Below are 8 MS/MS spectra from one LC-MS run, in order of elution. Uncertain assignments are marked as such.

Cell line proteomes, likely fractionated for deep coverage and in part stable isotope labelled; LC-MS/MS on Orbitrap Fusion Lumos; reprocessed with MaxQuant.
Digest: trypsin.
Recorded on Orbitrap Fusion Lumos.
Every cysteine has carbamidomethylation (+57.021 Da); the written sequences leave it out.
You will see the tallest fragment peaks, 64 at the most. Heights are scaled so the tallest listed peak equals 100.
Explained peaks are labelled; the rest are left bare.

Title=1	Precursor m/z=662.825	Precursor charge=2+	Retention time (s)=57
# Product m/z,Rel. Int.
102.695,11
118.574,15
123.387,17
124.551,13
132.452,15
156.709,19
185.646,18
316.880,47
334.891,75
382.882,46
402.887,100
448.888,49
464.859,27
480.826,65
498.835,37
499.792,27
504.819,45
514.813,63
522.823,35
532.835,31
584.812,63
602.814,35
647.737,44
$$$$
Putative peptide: not identified

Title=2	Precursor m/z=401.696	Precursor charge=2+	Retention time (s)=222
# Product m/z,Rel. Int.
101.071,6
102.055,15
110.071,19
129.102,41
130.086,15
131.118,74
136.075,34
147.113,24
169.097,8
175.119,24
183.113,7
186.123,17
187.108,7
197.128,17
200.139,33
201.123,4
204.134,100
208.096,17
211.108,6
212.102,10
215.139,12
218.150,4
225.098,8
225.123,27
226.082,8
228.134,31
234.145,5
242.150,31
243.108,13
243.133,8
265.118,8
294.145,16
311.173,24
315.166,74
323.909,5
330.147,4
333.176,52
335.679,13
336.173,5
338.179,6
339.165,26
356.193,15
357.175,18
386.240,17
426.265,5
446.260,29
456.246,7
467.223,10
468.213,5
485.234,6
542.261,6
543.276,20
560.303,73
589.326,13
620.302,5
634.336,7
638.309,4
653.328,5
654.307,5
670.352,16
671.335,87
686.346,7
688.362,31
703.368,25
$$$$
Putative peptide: unknown

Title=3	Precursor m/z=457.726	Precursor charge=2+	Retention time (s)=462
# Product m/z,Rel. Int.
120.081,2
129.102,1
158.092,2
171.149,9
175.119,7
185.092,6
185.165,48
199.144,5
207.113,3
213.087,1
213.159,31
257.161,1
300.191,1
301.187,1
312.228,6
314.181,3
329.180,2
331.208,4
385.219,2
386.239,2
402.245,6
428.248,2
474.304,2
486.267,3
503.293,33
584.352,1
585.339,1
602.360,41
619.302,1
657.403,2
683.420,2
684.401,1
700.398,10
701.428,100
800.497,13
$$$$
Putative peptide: no reliable match

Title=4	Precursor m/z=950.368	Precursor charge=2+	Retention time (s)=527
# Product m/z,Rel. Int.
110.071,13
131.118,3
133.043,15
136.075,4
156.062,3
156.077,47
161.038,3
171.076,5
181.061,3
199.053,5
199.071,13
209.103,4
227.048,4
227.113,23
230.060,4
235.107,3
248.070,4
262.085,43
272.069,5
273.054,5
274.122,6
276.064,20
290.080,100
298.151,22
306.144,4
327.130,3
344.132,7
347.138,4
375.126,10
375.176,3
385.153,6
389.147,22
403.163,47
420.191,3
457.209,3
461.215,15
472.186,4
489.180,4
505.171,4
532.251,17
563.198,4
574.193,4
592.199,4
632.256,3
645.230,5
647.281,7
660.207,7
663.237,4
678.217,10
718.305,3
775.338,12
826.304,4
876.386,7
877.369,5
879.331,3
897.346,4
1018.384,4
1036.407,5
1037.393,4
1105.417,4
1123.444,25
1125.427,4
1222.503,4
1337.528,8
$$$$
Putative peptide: no reliable match

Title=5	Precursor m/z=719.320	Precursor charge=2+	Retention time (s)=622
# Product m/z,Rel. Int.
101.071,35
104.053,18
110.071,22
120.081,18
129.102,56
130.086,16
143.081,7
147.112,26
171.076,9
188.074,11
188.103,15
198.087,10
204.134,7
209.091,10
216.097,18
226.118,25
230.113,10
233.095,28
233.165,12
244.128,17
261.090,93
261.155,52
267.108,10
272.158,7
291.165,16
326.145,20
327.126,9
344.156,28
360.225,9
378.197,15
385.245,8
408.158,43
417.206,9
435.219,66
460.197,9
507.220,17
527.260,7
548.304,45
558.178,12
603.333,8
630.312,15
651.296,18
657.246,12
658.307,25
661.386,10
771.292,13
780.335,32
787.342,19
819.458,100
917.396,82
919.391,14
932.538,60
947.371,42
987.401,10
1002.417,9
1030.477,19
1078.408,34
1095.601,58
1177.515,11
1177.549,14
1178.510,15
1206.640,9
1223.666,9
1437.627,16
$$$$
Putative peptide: not identified

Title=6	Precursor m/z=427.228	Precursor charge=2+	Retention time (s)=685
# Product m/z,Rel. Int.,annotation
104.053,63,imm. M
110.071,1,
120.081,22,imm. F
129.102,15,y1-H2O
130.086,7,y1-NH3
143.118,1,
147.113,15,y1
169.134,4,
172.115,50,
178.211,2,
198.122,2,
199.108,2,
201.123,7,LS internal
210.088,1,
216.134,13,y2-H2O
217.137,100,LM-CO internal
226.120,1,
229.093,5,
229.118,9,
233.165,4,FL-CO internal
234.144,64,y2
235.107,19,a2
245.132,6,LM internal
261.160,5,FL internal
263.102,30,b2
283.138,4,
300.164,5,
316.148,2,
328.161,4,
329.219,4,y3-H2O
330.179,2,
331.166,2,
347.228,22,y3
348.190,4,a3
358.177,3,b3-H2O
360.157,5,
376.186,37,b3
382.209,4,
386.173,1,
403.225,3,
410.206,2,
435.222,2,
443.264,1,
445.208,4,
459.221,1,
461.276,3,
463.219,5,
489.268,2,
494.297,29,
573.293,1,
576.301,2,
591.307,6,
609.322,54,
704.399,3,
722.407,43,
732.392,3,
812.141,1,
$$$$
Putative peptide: DFLMLSK [50%]; else none of these [50%]

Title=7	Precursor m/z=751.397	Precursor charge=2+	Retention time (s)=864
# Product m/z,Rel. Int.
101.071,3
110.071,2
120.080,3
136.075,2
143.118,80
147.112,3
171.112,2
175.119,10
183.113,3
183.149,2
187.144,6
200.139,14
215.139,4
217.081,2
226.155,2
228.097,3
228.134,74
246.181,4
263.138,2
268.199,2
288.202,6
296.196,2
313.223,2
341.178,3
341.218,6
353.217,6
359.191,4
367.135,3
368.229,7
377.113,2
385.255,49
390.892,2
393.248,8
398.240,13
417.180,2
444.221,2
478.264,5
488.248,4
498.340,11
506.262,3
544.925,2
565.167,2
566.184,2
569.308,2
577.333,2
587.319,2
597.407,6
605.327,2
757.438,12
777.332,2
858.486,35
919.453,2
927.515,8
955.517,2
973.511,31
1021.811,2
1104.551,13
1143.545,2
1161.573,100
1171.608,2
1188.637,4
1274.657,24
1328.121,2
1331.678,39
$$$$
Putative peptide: no confident match

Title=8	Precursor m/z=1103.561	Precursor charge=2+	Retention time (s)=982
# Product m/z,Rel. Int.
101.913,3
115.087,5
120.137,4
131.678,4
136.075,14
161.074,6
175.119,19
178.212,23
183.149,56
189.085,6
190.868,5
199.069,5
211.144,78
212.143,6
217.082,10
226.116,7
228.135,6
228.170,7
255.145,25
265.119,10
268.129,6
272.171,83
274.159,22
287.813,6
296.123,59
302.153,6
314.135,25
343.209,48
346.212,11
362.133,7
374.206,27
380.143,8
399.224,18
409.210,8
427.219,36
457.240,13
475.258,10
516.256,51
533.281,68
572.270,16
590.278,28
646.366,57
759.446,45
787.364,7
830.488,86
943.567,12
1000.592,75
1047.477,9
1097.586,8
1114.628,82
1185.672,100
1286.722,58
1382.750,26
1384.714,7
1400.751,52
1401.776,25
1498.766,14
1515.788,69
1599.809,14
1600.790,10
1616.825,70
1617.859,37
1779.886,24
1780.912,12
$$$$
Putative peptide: no confident match